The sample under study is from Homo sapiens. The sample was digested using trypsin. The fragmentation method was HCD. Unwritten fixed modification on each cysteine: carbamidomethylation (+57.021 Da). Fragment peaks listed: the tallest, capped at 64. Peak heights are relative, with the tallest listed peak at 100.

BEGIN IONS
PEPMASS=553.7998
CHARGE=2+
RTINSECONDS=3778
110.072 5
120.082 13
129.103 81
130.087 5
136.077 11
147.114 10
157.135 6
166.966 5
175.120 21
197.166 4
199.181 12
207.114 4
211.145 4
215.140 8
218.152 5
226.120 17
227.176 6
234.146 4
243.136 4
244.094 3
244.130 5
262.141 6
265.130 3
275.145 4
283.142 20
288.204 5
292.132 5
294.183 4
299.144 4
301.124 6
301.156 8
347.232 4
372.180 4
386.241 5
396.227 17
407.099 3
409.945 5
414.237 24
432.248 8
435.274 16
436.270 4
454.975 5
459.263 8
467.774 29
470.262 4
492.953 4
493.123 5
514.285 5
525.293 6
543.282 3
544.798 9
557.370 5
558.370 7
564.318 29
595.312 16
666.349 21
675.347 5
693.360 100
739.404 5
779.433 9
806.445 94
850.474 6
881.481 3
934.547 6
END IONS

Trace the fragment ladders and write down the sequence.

The precursor at m/z 553.7998, charge 2+, has a neutral mass of 1105.585 Da.

Reading from the C-terminal end, the y series starts at water plus a proton (19.018):
y1 175.120: +156.102 = R
y2 288.204: +113.084 = L/I
y3 435.274: +147.070 = F
y4 564.318: +129.044 = E
y5 693.360: +129.042 = E
y6 806.445: +113.085 = L/I
y7 934.547: +128.102 = K
Subtract the last y ion from the whole peptide (MH+): 172.05 = a gap (could be D + G, in either order)

b series, N-terminal residue first, counted from a proton (1.007):
b ion 301.156: +300.149 = a gap that this step does not resolve
b ion 414.237: +113.081 = L/I
b ion 543.282: +129.045 = E

What the steps support is <gap 172.05>KLEEFLR; they leave the rest open. L is written for L/I.

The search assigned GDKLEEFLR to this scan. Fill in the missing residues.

Gap 172.05 -> GD (172.048)
Whole peptide: calculated 1105.577 Da, measured 1105.585.

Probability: 99%
Identified fragments: 120.082 = imm(F), 175.120 = y1, 215.140 = internal-LE-CO, 243.136 = internal-LE, 244.130 = internal-DK, 283.142 = b3-H2O, 288.204 = y2, 301.156 = b3, 372.180 = internal-LEE, 386.241 = a4, 396.227 = b4-H2O, 414.237 = b4, 435.274 = y3, 459.263 = y7-NH3^2, 467.774 = y7^2, 525.293 = y8^2, 543.282 = b5, 544.798 = parent-H2O^2, 564.318 = y4, 675.347 = y5-H2O, 693.360 = y5, 806.445 = y6, 934.547 = y7